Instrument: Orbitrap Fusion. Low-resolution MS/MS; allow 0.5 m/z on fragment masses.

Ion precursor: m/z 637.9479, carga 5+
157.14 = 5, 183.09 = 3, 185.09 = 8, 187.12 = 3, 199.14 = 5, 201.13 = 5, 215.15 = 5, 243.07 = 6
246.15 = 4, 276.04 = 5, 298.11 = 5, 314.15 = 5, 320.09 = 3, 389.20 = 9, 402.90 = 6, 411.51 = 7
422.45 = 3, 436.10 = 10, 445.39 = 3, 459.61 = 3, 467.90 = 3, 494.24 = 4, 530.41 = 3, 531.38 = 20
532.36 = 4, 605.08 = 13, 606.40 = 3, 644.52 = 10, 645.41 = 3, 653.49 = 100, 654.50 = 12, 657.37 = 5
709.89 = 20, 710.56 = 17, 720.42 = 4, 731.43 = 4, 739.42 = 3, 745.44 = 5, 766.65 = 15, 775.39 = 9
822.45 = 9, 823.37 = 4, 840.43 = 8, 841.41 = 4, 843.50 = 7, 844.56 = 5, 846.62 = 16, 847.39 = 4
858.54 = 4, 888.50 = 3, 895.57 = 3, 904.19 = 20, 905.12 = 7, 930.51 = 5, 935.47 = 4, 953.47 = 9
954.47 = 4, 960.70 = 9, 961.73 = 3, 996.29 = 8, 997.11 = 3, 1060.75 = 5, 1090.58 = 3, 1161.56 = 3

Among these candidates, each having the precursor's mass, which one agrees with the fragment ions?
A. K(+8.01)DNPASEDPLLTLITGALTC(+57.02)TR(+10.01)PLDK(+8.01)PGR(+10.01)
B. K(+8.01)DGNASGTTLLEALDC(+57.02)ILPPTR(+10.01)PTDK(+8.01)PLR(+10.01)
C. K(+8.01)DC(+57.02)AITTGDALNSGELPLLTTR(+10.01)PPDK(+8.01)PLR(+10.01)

Answer: B (K(+8.01)DGNASGTTLLEALDC(+57.02)ILPPTR(+10.01)PTDK(+8.01)PLR(+10.01)). Per candidate, the matched b and y ions number 4 for A, 22 for B and 10 for C.

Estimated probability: 99%
Peak labels:
185.09	y1
298.11	y2
494.24	b5
531.38	y4
532.36	y4 iso1
605.08	y10(2+)
653.49	y11(2+)
709.89	y12(2+)
766.65	y13(2+)
822.45	b9-H2O
840.43	b9
841.41	b9 iso1
846.62	y14(2+)
904.19	y15(2+)
935.47	b10-H2O
953.47	b10
954.47	b10 iso1
960.70	y16(2+)
996.29	y17(2+)
1060.75	y18(2+)